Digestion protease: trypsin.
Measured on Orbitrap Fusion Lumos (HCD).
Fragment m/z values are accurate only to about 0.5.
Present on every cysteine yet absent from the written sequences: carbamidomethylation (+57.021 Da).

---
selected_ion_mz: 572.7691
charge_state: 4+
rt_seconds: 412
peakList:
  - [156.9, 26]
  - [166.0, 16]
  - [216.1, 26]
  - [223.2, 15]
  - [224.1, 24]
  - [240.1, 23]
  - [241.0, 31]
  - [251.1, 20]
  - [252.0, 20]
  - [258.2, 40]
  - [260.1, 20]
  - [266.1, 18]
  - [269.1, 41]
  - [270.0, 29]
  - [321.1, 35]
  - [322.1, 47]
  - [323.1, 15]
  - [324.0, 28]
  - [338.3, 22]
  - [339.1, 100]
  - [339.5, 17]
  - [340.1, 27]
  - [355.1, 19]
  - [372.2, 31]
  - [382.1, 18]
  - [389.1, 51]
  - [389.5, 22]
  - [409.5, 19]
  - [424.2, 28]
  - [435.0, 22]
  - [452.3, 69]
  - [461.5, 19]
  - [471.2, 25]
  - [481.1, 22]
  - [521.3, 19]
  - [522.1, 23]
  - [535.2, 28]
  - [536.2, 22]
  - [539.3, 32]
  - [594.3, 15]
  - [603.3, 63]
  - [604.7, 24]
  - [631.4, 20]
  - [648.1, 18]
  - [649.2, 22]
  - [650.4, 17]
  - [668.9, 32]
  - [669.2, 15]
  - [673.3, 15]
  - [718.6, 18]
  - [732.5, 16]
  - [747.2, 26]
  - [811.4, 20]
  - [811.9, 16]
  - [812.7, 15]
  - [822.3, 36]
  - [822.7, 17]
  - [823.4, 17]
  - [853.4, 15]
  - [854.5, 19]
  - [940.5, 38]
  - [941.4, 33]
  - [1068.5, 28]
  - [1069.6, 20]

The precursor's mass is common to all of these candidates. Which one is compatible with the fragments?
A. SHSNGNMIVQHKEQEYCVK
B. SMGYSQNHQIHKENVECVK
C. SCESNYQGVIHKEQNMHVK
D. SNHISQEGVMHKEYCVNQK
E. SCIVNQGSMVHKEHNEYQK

The answer is D. Count of matched b and y ions: 8 for A, 4 for B, 1 for C, 17 for D and 3 for E.

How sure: confident
Peak identities:
  258.2 y2-NH3
  321.1 b3-H2O
  322.1 b3-NH3
  339.1 b3
  372.2 y3-NH3
  389.1 y3
  452.3 b4
  539.3 b5
  603.3 y9^2+
  668.9 y10^2+
  718.6 y11^2+
  747.2 y12^2+
  811.4 y6
  811.9 y13^2+ or b14-H2O^2+
  853.4 b8
  940.5 y7
  1068.5 y8
  1069.6 y8 13C